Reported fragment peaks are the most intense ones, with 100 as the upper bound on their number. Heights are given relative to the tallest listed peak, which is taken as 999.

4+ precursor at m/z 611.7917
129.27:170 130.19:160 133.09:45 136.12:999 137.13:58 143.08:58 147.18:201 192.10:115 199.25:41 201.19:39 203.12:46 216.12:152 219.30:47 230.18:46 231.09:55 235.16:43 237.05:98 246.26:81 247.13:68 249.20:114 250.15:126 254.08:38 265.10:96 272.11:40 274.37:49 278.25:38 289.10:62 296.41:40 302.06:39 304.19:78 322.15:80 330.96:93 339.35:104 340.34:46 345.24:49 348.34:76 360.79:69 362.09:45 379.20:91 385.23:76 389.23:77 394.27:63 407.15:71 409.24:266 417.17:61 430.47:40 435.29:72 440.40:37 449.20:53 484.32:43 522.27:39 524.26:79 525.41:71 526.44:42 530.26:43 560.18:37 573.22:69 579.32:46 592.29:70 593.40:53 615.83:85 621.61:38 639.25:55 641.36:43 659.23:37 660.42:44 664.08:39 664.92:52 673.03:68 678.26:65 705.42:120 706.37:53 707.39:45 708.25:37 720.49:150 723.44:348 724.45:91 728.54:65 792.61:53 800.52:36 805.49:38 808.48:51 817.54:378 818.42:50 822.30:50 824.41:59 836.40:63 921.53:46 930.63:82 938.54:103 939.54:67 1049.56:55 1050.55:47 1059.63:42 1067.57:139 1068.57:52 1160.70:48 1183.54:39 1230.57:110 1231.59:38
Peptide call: C(+57.02)KYGTLIYTNYENGKDDYVK
Chance of being right: 0.99
Theoretical neutral mass: 2443.1366 Da
Organism: Rattus norvegicus
Measured neutral mass: 2443.138 Da
Order not fixed by the main ion series: C1-K2, Y3-I7, Y8-N10, G14-D16
Identified fragments:
ion	m/z
a1+	133.09
imm(Y)	136.12
y1+	147.18
y2+	246.26
b2+	289.10
y3+	409.24
y4+	524.26
b5-H2O+	592.29
y10++	615.83
b6-H2O+	705.42
b6+ or y12++	723.44
y7+	824.41
b7+	836.40
y8-NH3+	921.53
y8+	938.54
y8+ M+1	939.54
y9-H2O+	1049.56
y9+	1067.57
y9+ M+1	1068.57
y10+	1230.57
y10+ M+1	1231.59

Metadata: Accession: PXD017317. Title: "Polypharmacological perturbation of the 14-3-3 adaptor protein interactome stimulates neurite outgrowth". Taxon: Rattus norvegicus. Sample details: material: cortical neuron lysate; time: 7 days in vitro; extract: GST-14-3-3 epsilon pull-down. The proteins underwent trypsin digestion. Note that the instrument was Orbitrap Fusion. Fragment m/z values are accurate only to about 0.5.